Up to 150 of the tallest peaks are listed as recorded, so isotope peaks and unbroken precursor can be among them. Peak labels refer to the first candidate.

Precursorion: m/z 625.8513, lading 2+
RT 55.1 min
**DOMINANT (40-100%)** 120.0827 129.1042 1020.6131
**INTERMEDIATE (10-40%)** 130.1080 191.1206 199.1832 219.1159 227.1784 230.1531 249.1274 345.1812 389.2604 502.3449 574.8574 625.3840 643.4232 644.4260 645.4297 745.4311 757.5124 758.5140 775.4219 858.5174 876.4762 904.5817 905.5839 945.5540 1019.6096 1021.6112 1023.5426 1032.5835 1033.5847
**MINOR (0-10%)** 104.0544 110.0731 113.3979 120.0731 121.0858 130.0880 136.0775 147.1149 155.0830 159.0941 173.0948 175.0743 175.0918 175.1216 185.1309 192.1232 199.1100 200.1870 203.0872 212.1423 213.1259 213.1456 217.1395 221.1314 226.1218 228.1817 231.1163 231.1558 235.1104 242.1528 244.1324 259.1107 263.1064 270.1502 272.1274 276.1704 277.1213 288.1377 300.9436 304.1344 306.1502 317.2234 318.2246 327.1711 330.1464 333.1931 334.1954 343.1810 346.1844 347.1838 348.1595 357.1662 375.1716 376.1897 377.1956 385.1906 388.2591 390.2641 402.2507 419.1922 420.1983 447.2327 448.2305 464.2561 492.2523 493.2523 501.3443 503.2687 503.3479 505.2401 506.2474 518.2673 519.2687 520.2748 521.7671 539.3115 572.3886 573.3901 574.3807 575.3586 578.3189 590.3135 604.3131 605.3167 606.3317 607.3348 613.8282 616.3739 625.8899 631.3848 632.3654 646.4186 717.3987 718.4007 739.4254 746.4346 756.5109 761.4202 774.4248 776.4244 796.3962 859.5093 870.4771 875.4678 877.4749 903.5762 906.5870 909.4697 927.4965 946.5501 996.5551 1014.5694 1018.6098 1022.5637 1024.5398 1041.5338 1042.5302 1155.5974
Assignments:
175.1216	y1 +R
276.1704	y2 +T
389.2604	y3 +L
502.3449	y4 +L
631.3848	y5 +E
745.4311	y6 +N
858.5174	y7 +L
945.5540	y8 +S
1032.5835	y9 +S
219.1159	b2 +AF
306.1502	b3 +S
1014.5694	y9-H2O
288.1377	b3-H2O
375.1716	b4-H2O
191.1206	a2
120.0827	immonium F
121.0858	immonium F isotope
192.1232	a2 isotope
390.2641	y3 isotope
503.3479	y4 isotope
746.4346	y6 isotope
946.5501	y8 isotope
1033.5847	y9 isotope
Top candidate: AFSSLNELLTR, probability 99%
Mods: none
Chemical formula: C55H91N15O18
Error: +17.1 ppm
Intensity explained: 24%
Cleavages seen: 9 of 10
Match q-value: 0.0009
Organism: Brochothrix thermosphacta
Neutral mass: 1249.688 Da
Probable second peptide in the scan: TKDFIAALAGLK/2 at m/z 624.38, with y1 147.1149, b2 230.1531, y3 317.2234, b3 345.1812, y4 388.2591, b4 492.2523, y5 501.3443, y6 572.3886, y7 643.4232, y8 756.5109, y9 903.5762, y10 1018.6098

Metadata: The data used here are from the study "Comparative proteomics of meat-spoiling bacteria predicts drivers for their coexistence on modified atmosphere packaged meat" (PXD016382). Recorded for this sample: material: bacterial cells; medium: meat simulation medium; time: exponential growth phase. The peptides result from digestion with trypsin. Fragmentation by HCD; spectra measured on Q Exactive HF-X.